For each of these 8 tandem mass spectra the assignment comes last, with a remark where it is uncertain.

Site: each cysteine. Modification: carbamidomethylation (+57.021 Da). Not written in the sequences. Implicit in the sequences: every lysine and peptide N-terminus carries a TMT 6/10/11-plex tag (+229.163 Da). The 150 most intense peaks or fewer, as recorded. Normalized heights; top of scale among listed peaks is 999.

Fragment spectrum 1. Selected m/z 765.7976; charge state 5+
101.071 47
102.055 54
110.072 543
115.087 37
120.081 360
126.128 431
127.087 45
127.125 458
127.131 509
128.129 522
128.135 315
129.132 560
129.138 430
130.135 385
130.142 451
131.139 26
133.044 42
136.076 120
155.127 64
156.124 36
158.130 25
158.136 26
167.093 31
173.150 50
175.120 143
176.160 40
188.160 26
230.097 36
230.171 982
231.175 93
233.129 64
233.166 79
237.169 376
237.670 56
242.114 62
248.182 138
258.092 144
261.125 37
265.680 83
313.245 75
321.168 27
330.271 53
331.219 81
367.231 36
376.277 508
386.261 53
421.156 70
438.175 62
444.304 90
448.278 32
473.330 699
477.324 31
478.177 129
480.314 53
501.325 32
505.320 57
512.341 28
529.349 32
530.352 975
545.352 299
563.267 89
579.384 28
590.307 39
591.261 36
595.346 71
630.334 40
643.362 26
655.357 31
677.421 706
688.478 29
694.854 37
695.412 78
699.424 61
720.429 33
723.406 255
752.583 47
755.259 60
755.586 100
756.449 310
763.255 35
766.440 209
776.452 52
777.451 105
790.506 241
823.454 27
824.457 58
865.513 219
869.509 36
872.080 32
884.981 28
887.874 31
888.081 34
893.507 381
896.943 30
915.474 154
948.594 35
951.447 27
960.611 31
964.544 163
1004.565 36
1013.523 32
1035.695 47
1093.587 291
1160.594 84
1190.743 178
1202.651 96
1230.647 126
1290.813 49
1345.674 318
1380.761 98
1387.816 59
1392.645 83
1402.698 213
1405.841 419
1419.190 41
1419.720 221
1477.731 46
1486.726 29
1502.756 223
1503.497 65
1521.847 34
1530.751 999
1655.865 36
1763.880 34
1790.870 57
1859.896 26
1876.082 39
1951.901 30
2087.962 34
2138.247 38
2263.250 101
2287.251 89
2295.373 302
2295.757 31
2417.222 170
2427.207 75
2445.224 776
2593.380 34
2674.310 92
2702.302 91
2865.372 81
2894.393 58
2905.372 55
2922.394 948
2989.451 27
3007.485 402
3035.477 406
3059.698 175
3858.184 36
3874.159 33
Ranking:
#1 TLTPGGHAEHDGQPYCHKPCYGILFGPK [99%]
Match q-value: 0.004
Precursor neutral mass: 3823.952 Da
Assigned peaks: immonium Q 101.071; immonium E 102.055; immonium H 110.072; immonium F 120.081; reporter 126.128; reporter 127.125; reporter 127.131; reporter 128.129; reporter 128.135; reporter 129.132; reporter 129.138; reporter 130.135; reporter 130.142; reporter 131.139; immonium C(cam) 133.044; immonium Y 136.076; internal PC-CO 230.097; cleaved tag 230.171; cleaved tag isotope 231.175; internal PY-CO 233.129; y2++ 237.169; y2++ isotope 237.670; internal PC 258.092; internal PY 261.125; y3++ 265.680; b1 331.219; y1 376.277; internal PYC 421.156; internal HDGQ 438.175; b2 444.304; y2 473.330; internal PCYG 478.177; y3-H2O 512.341; y3 530.352; b3 545.352; internal PCYGI 591.261; internal CHK 655.357; y4 677.421; b5 699.424; b6 756.449; y5 790.506; a7 865.513; y11++ 869.509; b7 893.507; internal PYCHK 915.474; y7 960.611; b8 964.544; b9 1093.587; a10 1202.651; b10 1230.647; b11 1345.674; y10 1380.761; b12 1402.698; a13 1502.756; b13 1530.751; b15 1790.870; b17 2087.962; a18 2417.222; b18-H2O 2427.207; b18 2445.224; a20 2674.310; b20 2702.302; b21 2865.372; a22 2894.393; b22-NH3 2905.372; b22 2922.394; a23 3007.485; b23 3035.477

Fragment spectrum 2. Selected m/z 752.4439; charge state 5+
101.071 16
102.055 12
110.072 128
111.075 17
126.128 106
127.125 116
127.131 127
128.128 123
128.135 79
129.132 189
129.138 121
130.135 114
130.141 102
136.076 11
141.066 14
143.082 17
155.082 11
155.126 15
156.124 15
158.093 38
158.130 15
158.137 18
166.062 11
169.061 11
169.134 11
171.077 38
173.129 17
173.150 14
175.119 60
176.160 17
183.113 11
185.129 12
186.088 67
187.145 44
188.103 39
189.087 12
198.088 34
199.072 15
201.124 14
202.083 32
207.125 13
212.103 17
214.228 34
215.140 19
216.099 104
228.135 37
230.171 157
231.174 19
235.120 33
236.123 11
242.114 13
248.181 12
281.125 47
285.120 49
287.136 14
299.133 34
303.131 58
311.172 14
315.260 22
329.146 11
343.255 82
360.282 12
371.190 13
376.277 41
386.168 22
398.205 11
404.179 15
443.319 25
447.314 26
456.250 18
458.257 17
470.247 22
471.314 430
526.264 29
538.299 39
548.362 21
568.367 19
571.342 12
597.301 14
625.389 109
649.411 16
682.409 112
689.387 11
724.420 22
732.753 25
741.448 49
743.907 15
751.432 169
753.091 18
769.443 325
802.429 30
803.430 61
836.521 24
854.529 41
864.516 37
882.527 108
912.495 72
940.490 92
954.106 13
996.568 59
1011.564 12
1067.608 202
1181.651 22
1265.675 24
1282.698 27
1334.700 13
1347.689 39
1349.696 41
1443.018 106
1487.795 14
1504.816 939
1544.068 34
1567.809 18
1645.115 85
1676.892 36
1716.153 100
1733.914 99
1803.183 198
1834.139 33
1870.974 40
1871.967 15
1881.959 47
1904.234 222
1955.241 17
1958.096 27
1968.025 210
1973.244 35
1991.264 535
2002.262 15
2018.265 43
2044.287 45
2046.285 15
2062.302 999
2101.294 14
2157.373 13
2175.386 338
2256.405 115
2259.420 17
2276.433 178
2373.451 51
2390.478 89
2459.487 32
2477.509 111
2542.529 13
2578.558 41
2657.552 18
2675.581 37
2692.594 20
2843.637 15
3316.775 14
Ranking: unassigned
Precursor neutral mass: 3757.183 Da

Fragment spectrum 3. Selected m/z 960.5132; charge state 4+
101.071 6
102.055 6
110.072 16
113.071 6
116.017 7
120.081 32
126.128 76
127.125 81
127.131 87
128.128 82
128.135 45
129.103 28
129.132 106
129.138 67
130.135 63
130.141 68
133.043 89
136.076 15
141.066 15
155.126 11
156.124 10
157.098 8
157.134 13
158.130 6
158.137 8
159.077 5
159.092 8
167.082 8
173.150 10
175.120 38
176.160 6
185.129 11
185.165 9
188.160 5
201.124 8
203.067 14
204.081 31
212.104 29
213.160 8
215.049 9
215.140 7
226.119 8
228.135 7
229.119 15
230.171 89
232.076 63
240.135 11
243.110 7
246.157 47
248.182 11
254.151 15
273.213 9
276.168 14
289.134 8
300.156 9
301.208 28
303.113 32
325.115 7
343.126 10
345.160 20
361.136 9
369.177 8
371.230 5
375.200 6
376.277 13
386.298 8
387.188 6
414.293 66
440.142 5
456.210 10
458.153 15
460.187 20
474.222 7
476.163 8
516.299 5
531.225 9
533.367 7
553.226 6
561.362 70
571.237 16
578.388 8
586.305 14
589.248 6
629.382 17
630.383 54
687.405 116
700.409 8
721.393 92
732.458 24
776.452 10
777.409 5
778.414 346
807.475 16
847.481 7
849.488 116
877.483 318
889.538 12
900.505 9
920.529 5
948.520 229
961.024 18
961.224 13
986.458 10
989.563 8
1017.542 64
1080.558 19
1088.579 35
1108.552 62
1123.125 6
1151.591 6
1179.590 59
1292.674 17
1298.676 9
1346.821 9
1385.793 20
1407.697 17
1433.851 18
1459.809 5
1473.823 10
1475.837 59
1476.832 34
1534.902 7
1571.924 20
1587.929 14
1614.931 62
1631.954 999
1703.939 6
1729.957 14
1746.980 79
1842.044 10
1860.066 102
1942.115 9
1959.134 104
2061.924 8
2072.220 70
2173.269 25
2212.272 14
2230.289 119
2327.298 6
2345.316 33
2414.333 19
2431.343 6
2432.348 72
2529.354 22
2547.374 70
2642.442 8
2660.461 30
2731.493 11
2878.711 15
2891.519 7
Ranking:
#1 ALFCGVACALDSDGTLVLDPTSKQEKEAR [99%]
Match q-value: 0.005
Precursor neutral mass: 3838.024 Da
Assigned peaks: immonium Q 101.071; immonium E 102.055; immonium F 120.081; reporter 126.128; reporter 127.125; reporter 127.131; reporter 128.128; reporter 128.135; internal GV-CO 129.103; reporter 129.132; reporter 129.138; reporter 130.135; reporter 130.141; immonium C(cam) 133.043; internal GT-H2O 141.066; internal GV 157.098; internal AL-CO 157.134; internal GT 159.077; y1 175.120; internal AL 185.129; internal LV-CO 185.165; internal LD-CO 201.124; internal DS 203.067; internal AC-CO 204.081; internal LV 213.160; internal TL 215.140; internal GVA 228.135; internal LD 229.119; cleaved tag 230.171; internal AC 232.076; y2 246.157; a1 273.213; internal ALD 300.156; b1 301.208; internal ACA 303.113; internal CAL 345.160; internal SDGT 361.136; internal GTLV 371.230; y3 375.200; a2 386.298; internal ALDS 387.188; b2 414.293; internal CALD 460.187; a3 533.367; b3 561.362; b4 721.393; y4 732.458; b5 778.414; y10-H2O++ 807.475; a6 849.488; b6 877.483; internal PTSKQE 900.505; a7 920.529; b7 948.520; y6 989.563; a8 1080.558; b8 1108.552; a9 1151.591; b9 1179.590; b10 1292.674; y7 1346.821; b11 1407.697; y8 1433.851; y9 1534.902; y10-NH3 1614.931; y10 1631.954; y11-NH3 1729.957; y11 1746.980; y12-H2O 1842.044; y12 1860.066; y13-NH3 1942.115; y13 1959.134; y14 2072.220; y15 2173.269; y16-H2O 2212.272; y16 2230.289; y17-H2O 2327.298; y17 2345.316; y18-H2O 2414.333; y18 2432.348; y19-H2O 2529.354; y19 2547.374; y20-H2O 2642.442; y20 2660.461; y21 2731.493; y22 2891.519

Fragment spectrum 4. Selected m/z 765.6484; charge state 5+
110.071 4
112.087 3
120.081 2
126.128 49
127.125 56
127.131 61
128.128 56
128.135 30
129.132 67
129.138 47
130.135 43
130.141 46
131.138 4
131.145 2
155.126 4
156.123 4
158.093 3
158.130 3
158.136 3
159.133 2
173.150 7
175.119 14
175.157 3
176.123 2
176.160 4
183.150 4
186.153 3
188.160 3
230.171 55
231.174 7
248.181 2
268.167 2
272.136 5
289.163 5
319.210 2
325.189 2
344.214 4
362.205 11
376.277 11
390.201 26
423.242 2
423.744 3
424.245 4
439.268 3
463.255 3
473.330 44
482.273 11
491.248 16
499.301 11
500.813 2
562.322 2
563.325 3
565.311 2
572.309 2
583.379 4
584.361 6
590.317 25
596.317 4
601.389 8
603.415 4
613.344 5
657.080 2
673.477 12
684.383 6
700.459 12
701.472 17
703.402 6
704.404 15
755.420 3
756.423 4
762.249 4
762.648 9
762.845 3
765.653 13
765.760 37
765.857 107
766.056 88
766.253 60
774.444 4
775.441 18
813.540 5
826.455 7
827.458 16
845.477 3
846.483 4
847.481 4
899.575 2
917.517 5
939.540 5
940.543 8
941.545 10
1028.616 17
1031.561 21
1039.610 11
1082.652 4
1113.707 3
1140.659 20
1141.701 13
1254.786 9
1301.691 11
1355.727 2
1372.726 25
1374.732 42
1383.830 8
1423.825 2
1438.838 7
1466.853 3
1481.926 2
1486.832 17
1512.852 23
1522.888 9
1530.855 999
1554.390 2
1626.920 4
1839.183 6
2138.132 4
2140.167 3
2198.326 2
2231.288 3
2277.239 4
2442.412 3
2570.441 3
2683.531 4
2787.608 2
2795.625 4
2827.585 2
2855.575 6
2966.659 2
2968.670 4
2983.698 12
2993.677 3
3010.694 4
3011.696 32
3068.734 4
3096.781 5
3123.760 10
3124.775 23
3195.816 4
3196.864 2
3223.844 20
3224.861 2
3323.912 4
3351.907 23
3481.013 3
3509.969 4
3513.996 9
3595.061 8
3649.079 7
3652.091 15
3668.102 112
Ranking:
#1 NKPTELLEENTEEKSKSHLVQPK [90%]
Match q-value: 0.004
Precursor neutral mass: 3823.206 Da
Assigned peaks: immonium H 110.071; reporter 126.128; reporter 127.125; reporter 127.131; reporter 128.128; reporter 128.135; reporter 129.132; reporter 129.138; reporter 130.135; reporter 130.141; reporter 131.138; reporter 131.145; cleaved tag 230.171; cleaved tag isotope 231.174; b1 344.214; y1 376.277; y2 473.330; y3-H2O 583.379; y3-NH3 584.361; y3 601.389; a2 673.477; y4 700.459; b2 701.472; parent-NH3^5 762.249; parent^5 765.653; y5 813.540; b4 899.575; b5 1028.616; a6 1113.707; b6 1141.701; b7 1254.786; b8 1383.830; y9 1481.926; b19-NH3++ 1554.390; b10 1626.920; y10 1839.183; y13 2198.326; y16 2570.441; y17 2683.531; b16 2787.608; a18 2983.698; b18-H2O 2993.677; b18 3011.696; a19 3096.781; y21 3123.760; b19 3124.775; b20 3223.844; b20 isotope 3224.861; a21 3323.912; b21 3351.907; y22 3481.013

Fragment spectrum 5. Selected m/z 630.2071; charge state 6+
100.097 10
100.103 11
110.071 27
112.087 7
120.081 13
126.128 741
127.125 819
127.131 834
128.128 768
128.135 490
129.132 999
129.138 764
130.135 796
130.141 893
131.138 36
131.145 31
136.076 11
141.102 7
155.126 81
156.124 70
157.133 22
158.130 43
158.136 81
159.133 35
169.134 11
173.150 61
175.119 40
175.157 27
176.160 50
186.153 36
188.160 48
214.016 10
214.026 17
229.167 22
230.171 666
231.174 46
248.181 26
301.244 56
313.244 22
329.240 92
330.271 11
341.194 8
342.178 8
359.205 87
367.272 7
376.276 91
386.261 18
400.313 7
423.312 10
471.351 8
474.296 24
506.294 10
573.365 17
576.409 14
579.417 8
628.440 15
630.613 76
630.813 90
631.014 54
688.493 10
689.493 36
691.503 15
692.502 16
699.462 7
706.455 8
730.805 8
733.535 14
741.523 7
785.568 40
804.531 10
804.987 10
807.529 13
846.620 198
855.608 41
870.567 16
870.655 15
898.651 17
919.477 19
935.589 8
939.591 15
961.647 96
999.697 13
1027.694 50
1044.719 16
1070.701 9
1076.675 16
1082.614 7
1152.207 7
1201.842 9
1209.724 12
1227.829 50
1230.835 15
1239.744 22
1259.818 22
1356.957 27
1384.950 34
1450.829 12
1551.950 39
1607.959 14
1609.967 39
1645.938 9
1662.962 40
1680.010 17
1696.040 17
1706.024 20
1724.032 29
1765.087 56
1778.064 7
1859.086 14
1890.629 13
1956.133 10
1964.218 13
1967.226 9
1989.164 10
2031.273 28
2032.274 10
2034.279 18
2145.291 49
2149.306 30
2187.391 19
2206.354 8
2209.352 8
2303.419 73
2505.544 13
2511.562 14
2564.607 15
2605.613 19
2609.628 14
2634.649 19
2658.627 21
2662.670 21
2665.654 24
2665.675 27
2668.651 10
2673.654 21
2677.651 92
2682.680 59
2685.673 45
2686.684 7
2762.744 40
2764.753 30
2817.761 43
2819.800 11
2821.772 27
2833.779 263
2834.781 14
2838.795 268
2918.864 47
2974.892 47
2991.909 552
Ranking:
#1 MLVPGRPVKDATPPPVPAERPSYKEK [90%]
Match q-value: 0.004
Precursor neutral mass: 3775.199 Da
Assigned peaks: immonium R-NH3 112.087; reporter 126.128; reporter 127.125; reporter 127.131; reporter 128.128; reporter 128.135; reporter 129.132; reporter 129.138; reporter 130.135; reporter 130.141; reporter 131.138; reporter 131.145; immonium Y 136.076; cleaved tag 230.171; cleaved tag isotope 231.174; y1 376.276; b2 474.296; b3 573.365; y6 1209.724; b10 1551.950; y10-NH3 1645.938; y10 1662.962; a12 1696.040; b12-H2O 1706.024; b12 1724.032; y12 1859.086; y13 1956.133

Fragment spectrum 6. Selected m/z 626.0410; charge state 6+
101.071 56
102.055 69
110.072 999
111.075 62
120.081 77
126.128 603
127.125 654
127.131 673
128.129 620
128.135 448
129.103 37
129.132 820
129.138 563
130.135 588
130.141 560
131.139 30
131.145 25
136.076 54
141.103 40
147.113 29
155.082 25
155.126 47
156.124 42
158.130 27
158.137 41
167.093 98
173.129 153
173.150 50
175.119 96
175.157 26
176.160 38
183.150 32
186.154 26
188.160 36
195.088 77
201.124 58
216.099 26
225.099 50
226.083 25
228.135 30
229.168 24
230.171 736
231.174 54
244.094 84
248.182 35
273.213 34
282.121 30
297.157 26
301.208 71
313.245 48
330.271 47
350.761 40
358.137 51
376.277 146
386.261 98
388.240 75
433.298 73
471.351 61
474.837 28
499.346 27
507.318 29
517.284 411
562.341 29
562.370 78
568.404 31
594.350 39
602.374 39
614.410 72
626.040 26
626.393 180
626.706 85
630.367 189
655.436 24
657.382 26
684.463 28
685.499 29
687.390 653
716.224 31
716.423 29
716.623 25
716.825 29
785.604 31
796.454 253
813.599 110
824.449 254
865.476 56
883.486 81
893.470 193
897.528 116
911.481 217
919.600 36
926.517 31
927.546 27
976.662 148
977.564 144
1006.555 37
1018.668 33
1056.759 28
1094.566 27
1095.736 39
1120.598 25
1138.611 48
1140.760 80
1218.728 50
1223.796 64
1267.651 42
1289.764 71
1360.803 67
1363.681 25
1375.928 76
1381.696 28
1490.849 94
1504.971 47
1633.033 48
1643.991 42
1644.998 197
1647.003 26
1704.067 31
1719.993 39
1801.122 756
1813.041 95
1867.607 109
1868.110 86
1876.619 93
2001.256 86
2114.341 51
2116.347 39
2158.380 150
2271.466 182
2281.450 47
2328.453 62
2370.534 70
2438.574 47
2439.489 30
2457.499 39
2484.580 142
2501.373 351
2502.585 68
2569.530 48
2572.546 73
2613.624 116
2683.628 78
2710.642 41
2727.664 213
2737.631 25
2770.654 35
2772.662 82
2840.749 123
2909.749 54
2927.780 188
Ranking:
#1 ASELGHSLNENVLKPAQEKVKEGK [99%]
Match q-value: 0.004
Precursor neutral mass: 3750.202 Da
Assigned peaks: immonium Q 101.071; immonium E 102.055; immonium H 110.072; immonium H isotope 111.075; reporter 126.128; reporter 127.125; reporter 127.131; reporter 128.129; reporter 128.135; reporter 129.132; reporter 129.138; reporter 130.135; reporter 130.141; reporter 131.139; reporter 131.145; internal GH-CO 167.093; internal SL-CO 173.129; internal GH 195.088; internal SL 201.124; internal NE-CO 216.099; internal HS 225.099; internal NE-H2O 226.083; internal LN 228.135; cleaved tag 230.171; cleaved tag isotope 231.174; internal NE 244.094; a1 273.213; internal GHS 282.121; internal PAQ 297.157; b1 301.208; internal NEN 358.137; y1 376.277; b2 388.240; y2 433.298; internal LK 471.351; b3 517.284; y3 562.341; internal LKP 568.404; a4 602.374; parent^6 626.040; b4 630.367; internal NVLK 684.463; b5 687.390; a6 796.454; b6 824.449; a7 883.486; b7-H2O 893.470; b7 911.481; y4 919.600; b8-H2O 1006.555; y5 1018.668; b9-H2O 1120.598; b9 1138.611; b10 1267.651; b11-H2O 1363.681; y6 1375.928; b11 1381.696; y7 1504.971; y8 1633.033; y9 1704.067; y10 1801.122; y11 2158.380; y12 2271.466; y13 2370.534; y14 2484.580; y15 2613.624; y16-NH3 2710.642; y16 2727.664; y17 2840.749; y18-H2O 2909.749; y18 2927.780

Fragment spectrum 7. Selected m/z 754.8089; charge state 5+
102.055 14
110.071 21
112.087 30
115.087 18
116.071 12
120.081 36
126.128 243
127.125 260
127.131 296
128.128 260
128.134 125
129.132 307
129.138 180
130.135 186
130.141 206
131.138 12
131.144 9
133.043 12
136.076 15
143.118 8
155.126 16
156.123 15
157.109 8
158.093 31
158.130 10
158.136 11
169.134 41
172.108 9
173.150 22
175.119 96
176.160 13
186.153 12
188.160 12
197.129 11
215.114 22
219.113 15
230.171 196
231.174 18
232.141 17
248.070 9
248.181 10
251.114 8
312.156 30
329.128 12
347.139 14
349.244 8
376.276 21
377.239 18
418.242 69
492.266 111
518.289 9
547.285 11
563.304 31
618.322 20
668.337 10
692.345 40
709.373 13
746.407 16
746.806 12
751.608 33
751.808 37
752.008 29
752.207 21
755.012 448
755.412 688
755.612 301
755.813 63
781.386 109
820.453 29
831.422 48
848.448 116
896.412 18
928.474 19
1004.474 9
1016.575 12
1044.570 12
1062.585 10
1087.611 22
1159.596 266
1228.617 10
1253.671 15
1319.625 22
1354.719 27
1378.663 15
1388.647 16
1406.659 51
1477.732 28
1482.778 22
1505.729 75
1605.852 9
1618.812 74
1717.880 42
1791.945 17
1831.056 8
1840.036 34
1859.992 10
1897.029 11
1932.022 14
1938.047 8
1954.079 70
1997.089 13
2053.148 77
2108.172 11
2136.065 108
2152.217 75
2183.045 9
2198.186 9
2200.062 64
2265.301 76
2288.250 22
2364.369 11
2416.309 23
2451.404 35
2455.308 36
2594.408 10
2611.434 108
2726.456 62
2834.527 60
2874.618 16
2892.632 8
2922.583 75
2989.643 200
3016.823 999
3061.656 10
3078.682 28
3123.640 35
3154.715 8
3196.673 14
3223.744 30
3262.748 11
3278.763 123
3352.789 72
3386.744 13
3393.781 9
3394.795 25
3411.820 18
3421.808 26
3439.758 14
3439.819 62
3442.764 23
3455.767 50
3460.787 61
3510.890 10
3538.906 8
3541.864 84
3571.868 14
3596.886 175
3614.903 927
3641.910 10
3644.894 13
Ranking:
#1 FDAERPVDCSVIVVNKQTKDYAESVGR [99%]
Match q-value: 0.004
Precursor neutral mass: 3769.008 Da
Assigned peaks: immonium E 102.055; immonium R-NH3 112.087; immonium F 120.081; reporter 126.128; reporter 127.125; reporter 127.131; reporter 128.128; reporter 128.134; reporter 129.132; reporter 129.138; reporter 130.135; reporter 130.141; reporter 131.138; reporter 131.144; immonium C(cam) 133.043; immonium Y 136.076; y1-H2O 157.109; y1-NH3 158.093; internal PV-CO 169.134; y1 175.119; internal PV 197.129; y2-NH3 215.114; cleaved tag 230.171; cleaved tag isotope 231.174; y2 232.141; internal CS 248.070; internal PVD 312.156; internal CSV-H2O 329.128; internal CSV 347.139; a1 349.244; b1 377.239; y4 418.242; b2 492.266; y5 547.285; b3 563.304; y6 618.322; b4 692.345; y7 781.386; a5 820.453; b5-NH3 831.422; b5 848.448; y8 896.412; b6-NH3 928.474; a7 1016.575; b7 1044.570; b8 1159.596; y9 1253.671; b9 1319.625; y10 1354.719; a10 1378.663; b10-H2O 1388.647; b10 1406.659; a11 1477.732; y11 1482.778; b11 1505.729; b12 1618.812; b13 1717.880; y12 1840.036; y13 1954.079; y14 2053.148; y15 2152.217; y16 2265.301; b16 2288.250; y17 2364.369; b17 2416.309; y18 2451.404; y19-NH3 2594.408; y19 2611.434; y20 2726.456; b19 2874.618; y22 2922.583; b20 2989.643; y23-NH3 3061.656; y23 3078.682; b22 3223.744; y25 3278.763; b23 3352.789; y26 3393.781; y26 isotope 3394.795; a24 3411.820; b24-H2O 3421.808; b24 3439.819; a25 3510.890; b25 3538.906

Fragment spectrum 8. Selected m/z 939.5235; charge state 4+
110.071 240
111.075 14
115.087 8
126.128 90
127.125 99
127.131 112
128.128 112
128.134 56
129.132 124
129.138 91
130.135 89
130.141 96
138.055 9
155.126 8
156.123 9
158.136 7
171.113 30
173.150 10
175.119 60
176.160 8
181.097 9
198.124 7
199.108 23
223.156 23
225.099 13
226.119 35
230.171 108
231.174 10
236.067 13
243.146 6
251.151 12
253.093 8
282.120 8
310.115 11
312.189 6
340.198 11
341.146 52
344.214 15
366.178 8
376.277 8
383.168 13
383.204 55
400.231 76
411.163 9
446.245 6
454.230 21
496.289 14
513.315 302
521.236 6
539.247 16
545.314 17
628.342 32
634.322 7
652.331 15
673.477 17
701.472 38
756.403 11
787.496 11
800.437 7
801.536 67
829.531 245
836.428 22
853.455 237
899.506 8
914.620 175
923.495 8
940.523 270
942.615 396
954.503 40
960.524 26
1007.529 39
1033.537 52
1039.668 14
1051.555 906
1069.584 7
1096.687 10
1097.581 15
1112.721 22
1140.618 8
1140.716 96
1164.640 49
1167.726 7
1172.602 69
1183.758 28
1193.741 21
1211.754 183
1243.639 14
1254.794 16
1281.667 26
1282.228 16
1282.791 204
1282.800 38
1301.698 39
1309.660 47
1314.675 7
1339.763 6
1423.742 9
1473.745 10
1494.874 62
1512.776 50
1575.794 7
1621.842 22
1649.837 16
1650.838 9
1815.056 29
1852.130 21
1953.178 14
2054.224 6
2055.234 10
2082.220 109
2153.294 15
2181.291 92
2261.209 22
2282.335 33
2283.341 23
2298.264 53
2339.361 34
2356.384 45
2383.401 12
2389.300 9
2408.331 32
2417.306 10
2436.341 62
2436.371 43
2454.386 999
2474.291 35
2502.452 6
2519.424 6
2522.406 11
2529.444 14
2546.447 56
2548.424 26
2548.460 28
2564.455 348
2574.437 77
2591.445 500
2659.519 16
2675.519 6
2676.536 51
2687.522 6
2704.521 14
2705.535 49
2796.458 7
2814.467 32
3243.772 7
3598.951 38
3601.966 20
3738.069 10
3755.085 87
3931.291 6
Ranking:
#1 NKQLPTAAPDKTEVTGDHIPTPQDLPQR [99%]
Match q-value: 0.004
Precursor neutral mass: 3754.065 Da
Assigned peaks: immonium H 110.071; immonium H isotope 111.075; reporter 126.128; reporter 127.125; reporter 127.131; reporter 128.128; reporter 128.134; reporter 129.132; reporter 129.138; reporter 130.135; reporter 130.141; internal PT-CO 171.113; y1 175.119; internal PT-H2O 181.097; internal PQ-CO 198.124; internal PT 199.108; internal HI-CO 223.156; internal DH-CO 225.099; internal PQ 226.119; cleaved tag 230.171; cleaved tag isotope 231.174; internal HI 251.151; internal DH 253.093; internal GDH 310.115; internal PQD 341.146; b1 344.214; internal DHI 366.178; y3-NH3 383.204; y3 400.231; internal TGDH 411.163; internal PQDL 454.230; y4-NH3 496.289; y4 513.315; internal PTPQD 539.247; y5 628.342; internal PTPQDL 652.331; a2 673.477; b2 701.472; y6 756.403; internal PDKTE 800.437; a3 801.536; b3 829.531; y7-NH3 836.428; y7 853.455; internal PDKTEV 899.506; a4 914.620; b4 942.615; y8 954.503; y9-H2O 1033.537; b5 1039.668; y9 1051.555; a6 1112.721; b6 1140.716; y10 1164.640; a7 1183.758; b7-H2O 1193.741; b7 1211.754; a8 1254.794; b8 1282.791; y11 1301.698; y13 1473.745; b10 1494.874; b11 1852.130; b12 1953.178; a13 2054.224; a13 isotope 2055.234; b13 2082.220; a14 2153.294; b14 2181.291; y18 2261.209; b15 2282.335; b15 isotope 2283.341; b16 2339.361; b17-H2O 2436.371; b17 2454.386; b18-NH3 2574.437; b18 2591.445; a19 2676.536; b19-NH3 2687.522; b19 2704.521; y24-NH3 2796.458; parent 3755.085

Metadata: The sample was prepared from Homo sapiens. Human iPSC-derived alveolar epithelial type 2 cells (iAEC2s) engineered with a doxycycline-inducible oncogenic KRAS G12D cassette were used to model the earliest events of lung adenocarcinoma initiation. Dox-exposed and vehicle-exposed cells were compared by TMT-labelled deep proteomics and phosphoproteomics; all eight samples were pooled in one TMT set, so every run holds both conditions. Proteolysis: trypsin. MS instrument: Q Exactive HF-X. Fragments with a clear isotope pattern were recalculated as singly charged ions.